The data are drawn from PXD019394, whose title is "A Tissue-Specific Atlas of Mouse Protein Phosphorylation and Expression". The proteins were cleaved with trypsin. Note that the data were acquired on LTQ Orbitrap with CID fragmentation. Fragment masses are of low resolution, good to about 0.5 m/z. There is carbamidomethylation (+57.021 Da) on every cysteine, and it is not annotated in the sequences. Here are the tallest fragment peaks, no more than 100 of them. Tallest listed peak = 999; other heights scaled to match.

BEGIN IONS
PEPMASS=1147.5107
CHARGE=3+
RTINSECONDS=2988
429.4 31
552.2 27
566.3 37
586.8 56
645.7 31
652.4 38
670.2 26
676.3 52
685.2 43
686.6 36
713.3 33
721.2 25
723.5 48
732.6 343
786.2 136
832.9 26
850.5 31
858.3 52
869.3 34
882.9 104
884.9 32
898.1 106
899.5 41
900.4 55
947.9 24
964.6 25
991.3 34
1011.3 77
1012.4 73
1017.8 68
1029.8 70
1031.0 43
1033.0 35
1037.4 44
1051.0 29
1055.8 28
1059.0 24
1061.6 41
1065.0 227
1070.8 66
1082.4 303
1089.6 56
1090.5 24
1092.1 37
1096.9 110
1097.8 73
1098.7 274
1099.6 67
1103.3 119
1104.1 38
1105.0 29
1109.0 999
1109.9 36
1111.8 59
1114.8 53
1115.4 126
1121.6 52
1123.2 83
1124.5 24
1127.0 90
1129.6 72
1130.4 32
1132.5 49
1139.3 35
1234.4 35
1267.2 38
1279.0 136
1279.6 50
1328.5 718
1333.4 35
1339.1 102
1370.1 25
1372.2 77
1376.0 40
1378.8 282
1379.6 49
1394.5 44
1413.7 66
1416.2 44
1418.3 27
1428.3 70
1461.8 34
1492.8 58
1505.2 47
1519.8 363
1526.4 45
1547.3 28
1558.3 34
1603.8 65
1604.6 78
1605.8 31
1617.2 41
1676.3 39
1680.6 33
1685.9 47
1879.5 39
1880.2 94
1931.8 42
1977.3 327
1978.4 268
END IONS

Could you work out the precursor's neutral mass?
Neutral mass = 3 × (m/z − 1.00728) = 3439.510 Da.

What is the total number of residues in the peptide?
30 residues in total.

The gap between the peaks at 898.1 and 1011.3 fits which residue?
Subtraction gives 113.2, which matches the residue mass of leucine or isoleucine (L/I) (113.1).

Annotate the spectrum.
586.8 y6-H3PO4, 732.6 b13^2+, 786.2 y7, 882.9 b16^2+, 884.9 y8, 898.1 b8, 1011.3 b9, 1096.9 b29-H2O^3+, 1103.3 b29^3+, 1139.3 b10, 1279.0 b22^2+, 1328.5 b23^2+, 1378.8 b24^2+, 1413.7 y24^2+, 1418.3 y12, 1461.8 b25^2+, 1519.8 b26^2+, 1547.3 y13, 1676.3 y14, 1879.5 y17-H3PO4, 1880.2 y16, 1977.3 y17, 1978.4 y17 13C

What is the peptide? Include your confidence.
VIQATTHFLQKPVPGFEECEDEVTS(+79.97)DPATD
Confidence in the match: probable
Other possibilities: none

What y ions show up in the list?
y7, y8, y12, y13, y14, y16, y17 and y24.